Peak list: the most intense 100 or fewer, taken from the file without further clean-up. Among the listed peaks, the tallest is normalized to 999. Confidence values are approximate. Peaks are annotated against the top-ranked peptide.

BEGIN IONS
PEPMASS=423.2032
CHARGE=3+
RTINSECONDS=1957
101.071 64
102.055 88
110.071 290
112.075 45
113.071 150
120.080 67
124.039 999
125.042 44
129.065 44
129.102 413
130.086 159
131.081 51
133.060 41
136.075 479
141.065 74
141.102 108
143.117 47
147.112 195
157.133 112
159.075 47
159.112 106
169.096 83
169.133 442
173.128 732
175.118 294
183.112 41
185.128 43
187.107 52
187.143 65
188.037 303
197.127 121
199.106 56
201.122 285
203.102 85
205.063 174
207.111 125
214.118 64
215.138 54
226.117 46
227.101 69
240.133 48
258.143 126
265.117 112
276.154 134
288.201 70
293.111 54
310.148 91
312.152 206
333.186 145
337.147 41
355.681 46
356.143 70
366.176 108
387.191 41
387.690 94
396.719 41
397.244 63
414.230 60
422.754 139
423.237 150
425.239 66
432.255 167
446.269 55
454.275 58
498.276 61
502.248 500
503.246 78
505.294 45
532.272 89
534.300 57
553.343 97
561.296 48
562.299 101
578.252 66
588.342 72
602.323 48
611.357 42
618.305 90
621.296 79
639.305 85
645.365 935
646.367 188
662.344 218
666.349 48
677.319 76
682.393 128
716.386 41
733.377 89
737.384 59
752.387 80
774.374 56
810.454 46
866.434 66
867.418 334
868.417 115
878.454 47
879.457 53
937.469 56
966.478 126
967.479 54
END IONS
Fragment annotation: 147.11 y1; 276.15 y2; 203.10 y3^2+; 502.25 y4; 639.31 y5; 752.39 y6; 867.42 y7; 966.48 y8; 532.27 y9^2+; 205.06 b2; 129.10 y1-H2O; 130.09 y1-NH3; 258.14 y2-H2O; 621.30 y5-H2O; 141.07 b2-CH4SO; 102.06 imm E; 110.07 imm H; 868.42 y7 iso1; 967.48 y8 iso1
Assignment: GM[+15.9949]PVDIHPEEK [0.99]
Modifications: oxidation on M2
Theoretical neutral mass: 1266.5914 Da
Error: -2.9 ppm
Protein match: DNA topoisomerase 4 subunit B (parE, Q9KPD9)
Neutral mass: 1266.588 Da

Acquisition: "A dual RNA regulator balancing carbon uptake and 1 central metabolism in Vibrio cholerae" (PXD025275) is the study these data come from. Organism(s): Vibrio cholerae O1 biovar El Tor str. N16961. Sample details: material: cell lysate immunoprecipitate; genotype: wild type with SPA-tagged vcdP over-expression plasmid; treatment: anti-FLAG pull-down; medium: LB; time: mid-log phase. Protease for the digest: trypsin. Note that the data were acquired on Q Exactive Plus with HCD fragmentation.